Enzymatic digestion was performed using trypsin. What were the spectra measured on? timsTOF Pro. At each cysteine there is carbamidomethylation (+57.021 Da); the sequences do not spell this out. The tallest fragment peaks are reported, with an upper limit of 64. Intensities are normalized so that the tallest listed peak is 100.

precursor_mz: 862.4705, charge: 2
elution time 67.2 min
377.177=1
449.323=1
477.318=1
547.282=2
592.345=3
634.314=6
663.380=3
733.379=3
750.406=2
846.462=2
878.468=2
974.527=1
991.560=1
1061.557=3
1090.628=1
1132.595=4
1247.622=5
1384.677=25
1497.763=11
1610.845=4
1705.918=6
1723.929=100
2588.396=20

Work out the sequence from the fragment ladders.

Precursor at m/z 862.4705 and 2+, hence neutral mass 1722.926 Da.

y ladder, starting at 19.018 for water plus a proton, read from the C-terminus:
y? 377.177: +358.159 = an open gap
y? 547.282: +170.105 = a gap consistent with A + V, or G + L/I
y? 634.314: +87.032 = S
y? 733.379: +99.065 = V
y? 846.462: +113.083 = L/I
y? 974.527: +128.065 = Q
y? 1061.557: +87.030 = S
y? 1132.595: +71.038 = A
y? 1247.622: +115.027 = D
y? 1384.677: +137.055 = H
y? 1497.763: +113.086 = L/I
y? 1610.845: +113.082 = L/I
Delta mass, final y ion to intact peptide (MH+): 113.09 = L/I

Here is the b series, read from the N-terminus and starting from a proton (1.007):
b? 477.318: +476.311 = an open gap
b? 592.345: +115.027 = D
b? 663.380: +71.035 = A
b? 750.406: +87.026 = S
b? 878.468: +128.062 = Q
b? 991.560: +113.092 = L/I
b? 1090.628: +99.068 = V

Result: LLLHDASQLVS{170.105}{358.159}, incomplete where a mass is shown. I and L are not distinguished.

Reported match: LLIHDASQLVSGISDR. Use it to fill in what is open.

- GI: calculated 170.106, observed 170.105
- SDR: calculated 358.160, observed 358.159
The peptide's calculated mass is 1722.926 Da.

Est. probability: 99%
Peak assignments:
377.18	y3
547.28	y5
634.31	y6
733.38	y7
846.46	y8
974.53	y9
1061.56	y10
1132.60	y11
1247.62	y12
1384.68	y13
1497.76	y14
1610.85	y15
477.32	b4
592.35	b5
663.38	b6
750.41	b7
878.47	b8
991.56	b9
1090.63	b10
449.32	a4
1723.93	prec